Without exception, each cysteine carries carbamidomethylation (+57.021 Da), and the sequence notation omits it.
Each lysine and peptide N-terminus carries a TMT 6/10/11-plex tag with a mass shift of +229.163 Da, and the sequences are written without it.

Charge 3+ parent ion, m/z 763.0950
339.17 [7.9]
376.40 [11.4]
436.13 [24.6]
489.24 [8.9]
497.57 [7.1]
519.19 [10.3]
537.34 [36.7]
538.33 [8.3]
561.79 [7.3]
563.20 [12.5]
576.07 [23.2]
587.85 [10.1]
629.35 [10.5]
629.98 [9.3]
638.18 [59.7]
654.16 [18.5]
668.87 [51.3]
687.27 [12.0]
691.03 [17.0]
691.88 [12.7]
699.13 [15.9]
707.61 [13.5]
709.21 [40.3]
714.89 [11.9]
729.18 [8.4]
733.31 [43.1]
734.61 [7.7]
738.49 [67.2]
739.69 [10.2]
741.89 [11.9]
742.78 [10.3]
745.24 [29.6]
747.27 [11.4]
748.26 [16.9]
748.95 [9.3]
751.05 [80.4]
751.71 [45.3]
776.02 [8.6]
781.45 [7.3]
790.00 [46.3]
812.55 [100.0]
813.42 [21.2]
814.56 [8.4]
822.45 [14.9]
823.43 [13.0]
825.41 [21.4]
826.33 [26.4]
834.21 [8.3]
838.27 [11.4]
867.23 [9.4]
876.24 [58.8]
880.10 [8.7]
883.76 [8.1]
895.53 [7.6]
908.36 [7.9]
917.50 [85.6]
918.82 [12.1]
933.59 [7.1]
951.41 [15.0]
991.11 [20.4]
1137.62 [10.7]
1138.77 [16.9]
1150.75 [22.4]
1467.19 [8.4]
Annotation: y_3 +FNR = 436.13, y_4 +T = 537.34, y_5 +T = 638.18, y_6 +A = 709.21, y_7 +I = 822.45, y_8 +E = 951.41, y_9 +W = 1137.62, y_12++ +PQI = 738.49, b_6 = 812.55, b_9 +PQI = 1150.75, b_9++ = 576.07, b_10++ +W = 668.87, b_11++ +E = 733.31, b_12++ +I = 790.00, b_13++ +A = 825.41, b_14++ +T = 876.24, y_8-H2O = 933.59, b_15-H2O++ = 917.50, b_16-H2O++ = 991.11, y_4-H2O or b_8++ = 519.19, y_4 isotope = 538.33, b_6 isotope = 813.42
Putative IDs:
1. LVADALPQIWEIATTFNR | 0.99
Modified residues: only the fixed ones; Chemical formula: C103[13C]4H168N25[15N]O29; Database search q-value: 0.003; Precursor neutral mass: 2286.263 Da; Specificity: one end was not made by the enzyme; Order taken from the database: L1-L6, P7-I9, F16-R18

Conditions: Organism: Paratrimastix pyriformis. Conditions of this sample: material: cells; tmt channels: differential centrifugation subcellular fractions (LOPIT). Protease for the digest: trypsin. Acquired on Orbitrap Fusion with CID. Expect fragment mass errors of up to 0.5 m/z.